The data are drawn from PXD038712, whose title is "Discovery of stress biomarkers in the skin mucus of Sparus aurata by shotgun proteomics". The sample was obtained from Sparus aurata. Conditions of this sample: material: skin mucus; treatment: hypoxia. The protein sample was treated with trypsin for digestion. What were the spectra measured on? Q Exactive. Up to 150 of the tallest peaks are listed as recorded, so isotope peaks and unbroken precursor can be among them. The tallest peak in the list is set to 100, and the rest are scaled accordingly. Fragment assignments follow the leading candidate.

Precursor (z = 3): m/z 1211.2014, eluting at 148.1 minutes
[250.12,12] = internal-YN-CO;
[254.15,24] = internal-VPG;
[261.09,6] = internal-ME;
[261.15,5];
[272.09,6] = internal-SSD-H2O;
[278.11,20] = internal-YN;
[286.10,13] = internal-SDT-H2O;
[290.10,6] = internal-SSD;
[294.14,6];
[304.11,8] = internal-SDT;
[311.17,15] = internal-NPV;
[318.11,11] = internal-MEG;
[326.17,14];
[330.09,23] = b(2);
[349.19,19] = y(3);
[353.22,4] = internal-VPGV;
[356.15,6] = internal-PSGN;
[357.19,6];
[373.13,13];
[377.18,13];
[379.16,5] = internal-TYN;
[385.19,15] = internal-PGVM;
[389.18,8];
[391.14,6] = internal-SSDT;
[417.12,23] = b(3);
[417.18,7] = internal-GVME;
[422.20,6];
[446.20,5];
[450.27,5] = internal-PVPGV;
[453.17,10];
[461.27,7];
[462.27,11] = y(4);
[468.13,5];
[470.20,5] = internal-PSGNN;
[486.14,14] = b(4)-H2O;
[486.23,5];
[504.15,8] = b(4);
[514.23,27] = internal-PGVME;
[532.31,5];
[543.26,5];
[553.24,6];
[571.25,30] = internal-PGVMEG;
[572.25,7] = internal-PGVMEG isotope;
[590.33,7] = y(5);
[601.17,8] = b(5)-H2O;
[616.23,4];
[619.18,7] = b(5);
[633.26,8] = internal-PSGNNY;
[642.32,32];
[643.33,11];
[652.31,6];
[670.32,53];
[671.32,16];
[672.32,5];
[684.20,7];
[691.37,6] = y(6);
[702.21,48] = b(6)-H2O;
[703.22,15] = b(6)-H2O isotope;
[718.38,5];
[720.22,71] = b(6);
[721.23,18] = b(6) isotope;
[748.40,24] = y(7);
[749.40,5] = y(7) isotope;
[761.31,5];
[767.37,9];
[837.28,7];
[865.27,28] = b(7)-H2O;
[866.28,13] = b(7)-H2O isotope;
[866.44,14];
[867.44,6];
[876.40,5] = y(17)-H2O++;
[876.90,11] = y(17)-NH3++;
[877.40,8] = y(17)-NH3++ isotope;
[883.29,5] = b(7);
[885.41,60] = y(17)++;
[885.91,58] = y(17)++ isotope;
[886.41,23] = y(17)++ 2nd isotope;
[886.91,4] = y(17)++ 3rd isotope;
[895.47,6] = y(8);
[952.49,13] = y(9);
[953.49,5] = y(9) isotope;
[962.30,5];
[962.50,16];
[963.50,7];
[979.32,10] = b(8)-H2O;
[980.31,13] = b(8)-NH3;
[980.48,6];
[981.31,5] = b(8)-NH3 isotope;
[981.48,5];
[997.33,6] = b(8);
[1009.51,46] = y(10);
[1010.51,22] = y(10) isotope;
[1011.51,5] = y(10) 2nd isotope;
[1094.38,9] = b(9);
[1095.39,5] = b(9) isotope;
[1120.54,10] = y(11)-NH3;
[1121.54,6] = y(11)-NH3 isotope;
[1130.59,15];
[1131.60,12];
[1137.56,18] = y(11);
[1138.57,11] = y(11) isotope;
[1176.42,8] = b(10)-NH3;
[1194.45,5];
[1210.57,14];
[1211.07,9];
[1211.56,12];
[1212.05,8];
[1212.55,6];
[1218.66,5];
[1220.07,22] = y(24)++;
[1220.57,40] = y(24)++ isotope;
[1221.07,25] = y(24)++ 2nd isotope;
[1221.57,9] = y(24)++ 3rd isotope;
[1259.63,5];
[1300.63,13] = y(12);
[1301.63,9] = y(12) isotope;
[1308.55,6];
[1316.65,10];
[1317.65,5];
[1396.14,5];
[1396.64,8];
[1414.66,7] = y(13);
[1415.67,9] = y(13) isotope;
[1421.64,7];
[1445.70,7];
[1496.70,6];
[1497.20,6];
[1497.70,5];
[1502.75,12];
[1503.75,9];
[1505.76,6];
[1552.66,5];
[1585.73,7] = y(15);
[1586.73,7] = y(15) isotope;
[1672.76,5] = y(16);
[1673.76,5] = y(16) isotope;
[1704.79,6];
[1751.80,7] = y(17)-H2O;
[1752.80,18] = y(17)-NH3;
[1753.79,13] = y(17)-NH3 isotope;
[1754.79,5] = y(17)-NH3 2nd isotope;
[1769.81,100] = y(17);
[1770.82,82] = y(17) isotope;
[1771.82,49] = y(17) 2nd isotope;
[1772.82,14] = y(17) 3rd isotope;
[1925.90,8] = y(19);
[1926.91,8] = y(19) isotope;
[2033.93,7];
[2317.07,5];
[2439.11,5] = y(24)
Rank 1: C[Pyro-carbamidomethyl]WSSDTYNPVPGVMEGVPSGNNYQGGFGTQLMAK
Match confidence: 75%
Other contenders: none close